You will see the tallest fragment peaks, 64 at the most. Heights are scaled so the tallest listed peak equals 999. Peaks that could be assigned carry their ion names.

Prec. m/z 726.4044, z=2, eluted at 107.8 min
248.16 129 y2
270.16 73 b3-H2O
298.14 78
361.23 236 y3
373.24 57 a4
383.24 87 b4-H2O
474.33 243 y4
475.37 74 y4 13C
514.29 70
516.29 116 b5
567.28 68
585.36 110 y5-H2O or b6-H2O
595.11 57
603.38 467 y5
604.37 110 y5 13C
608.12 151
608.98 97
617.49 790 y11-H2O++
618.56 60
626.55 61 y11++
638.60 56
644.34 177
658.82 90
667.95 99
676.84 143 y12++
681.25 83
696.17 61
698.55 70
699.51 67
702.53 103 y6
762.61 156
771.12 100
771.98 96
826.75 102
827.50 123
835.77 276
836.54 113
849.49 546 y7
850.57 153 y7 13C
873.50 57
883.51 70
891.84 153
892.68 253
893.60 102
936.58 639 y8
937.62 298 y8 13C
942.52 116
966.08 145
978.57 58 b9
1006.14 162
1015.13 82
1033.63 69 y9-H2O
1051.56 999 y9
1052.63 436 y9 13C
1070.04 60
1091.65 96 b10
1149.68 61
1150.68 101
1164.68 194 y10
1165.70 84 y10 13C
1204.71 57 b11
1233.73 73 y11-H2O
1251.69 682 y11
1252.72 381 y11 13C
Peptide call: VTSLDSFVEILTK (very strong, 99%)
Chemical formula: C66H110N14O22
Error: +1.6 ppm
Explained intensity: 68%
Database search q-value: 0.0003
Neutral mass: 1450.794 Da

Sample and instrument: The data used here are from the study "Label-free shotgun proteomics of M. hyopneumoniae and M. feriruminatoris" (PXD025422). Species listed for the study: Mesomycoplasma hyopneumoniae 232 and Mycoplasma feriruminatoris. The digesting enzyme was trypsin. Note that the data were acquired on LTQ Orbitrap Velos with CID fragmentation. Fragment masses are of low resolution, good to about 0.5 m/z.